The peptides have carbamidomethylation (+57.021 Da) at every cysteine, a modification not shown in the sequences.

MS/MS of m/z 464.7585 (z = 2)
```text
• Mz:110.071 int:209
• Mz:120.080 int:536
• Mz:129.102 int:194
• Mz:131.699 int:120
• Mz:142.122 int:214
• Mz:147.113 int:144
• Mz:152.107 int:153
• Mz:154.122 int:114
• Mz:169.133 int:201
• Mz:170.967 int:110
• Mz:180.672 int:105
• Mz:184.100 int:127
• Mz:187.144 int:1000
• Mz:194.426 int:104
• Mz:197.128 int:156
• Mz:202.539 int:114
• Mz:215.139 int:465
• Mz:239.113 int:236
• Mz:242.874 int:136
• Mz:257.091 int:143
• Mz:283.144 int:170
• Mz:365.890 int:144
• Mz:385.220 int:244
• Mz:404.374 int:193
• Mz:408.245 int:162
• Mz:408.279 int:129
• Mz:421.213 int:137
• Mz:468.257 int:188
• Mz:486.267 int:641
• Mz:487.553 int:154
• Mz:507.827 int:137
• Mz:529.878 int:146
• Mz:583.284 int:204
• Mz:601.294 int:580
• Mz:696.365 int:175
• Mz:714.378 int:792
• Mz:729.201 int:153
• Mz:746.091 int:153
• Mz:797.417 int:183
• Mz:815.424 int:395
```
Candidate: LTLDTHTK - confident, 99%
Mods: none
Elemental formula: C40H69N11O14
Theoretical neutral mass: 927.5025 Da
Matched intensity: 60%
Taxon: Flavobacterium johnsoniae
Precursor neutral mass: 927.502 Da
Stretches of unproven order: H6-T7
Annotation:
110.071: Imm-H
129.102: y1-H2O
147.113: y1
187.144: a2
197.128: b2-H2O
215.139: b2
239.113: TH internal
385.220: y3
468.257: y4-H2O
486.267: y4
583.284: y5-H2O
601.294: y5
696.365: y6-H2O
714.378: y6
797.417: y7-H2O
815.424: y7

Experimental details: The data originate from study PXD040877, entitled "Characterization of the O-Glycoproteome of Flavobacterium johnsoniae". Source organism: Flavobacterium johnsoniae UW101. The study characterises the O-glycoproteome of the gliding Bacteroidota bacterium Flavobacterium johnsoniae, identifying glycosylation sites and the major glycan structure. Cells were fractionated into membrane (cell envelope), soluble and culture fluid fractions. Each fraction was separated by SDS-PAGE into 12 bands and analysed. Experimental condition: strain: UW101; extract: SDS-PAGE gel bands, trypsin digest. The protease here was trypsin. Acquisition instrument: Orbitrap Fusion Lumos.